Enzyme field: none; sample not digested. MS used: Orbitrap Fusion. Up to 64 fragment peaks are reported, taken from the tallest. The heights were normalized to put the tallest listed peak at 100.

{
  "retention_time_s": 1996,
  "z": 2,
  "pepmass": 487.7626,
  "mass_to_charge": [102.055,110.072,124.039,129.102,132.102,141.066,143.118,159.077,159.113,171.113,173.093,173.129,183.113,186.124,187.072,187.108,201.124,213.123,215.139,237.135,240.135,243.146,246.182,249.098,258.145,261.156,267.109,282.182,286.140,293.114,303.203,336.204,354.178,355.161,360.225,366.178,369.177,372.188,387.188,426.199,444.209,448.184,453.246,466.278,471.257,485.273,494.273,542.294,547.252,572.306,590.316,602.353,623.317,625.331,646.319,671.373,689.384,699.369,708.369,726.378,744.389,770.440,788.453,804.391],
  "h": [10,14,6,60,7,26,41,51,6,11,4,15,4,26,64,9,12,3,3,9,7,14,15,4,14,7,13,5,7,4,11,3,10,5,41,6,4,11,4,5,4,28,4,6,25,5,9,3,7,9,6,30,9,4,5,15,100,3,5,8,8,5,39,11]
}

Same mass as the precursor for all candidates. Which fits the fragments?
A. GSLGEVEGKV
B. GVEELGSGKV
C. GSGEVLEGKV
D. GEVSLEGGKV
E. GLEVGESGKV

GEVSLEGGKV, candidate D. Matching b and y ions: 4 for A, 4 for B, 2 for C, 8 for D and 3 for E.

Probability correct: 99%
Annotation: 246.182 [y(2)] | 303.203 [y(3)] | 360.225 [y(4)] | 602.353 [y(6)] | 689.384 [y(7)] | 788.453 [y(8)] | 187.072 [b(2)] | 286.140 [b(3)] | 471.257 [y(5)-H2O] | 671.373 [y(7)-H2O] | 770.440 [y(8)-H2O] | 355.161 [b(4)-H2O] | 159.077 [a(2)] | 258.145 [a(3)] | 159.113 [internal-VS-CO] | 173.129 [internal-SL-CO] | 183.113 [internal-SL-H2O] | 186.124 [internal-GK] | 187.108 [internal-VS] | 201.124 [internal-SL] | 243.146 [internal-GGK] | 372.188 [internal-EGGK] | 387.188 [internal-SLEG] | 102.055 [imm. E]
Another precursor seems to contribute: AVSAVVHEY/2 at m/z 487.75, with 171.113 [b(2)] | 448.184 [y(3)] | 547.252 [y(4)] | 646.319 [y(5)] | 804.391 [y(7)]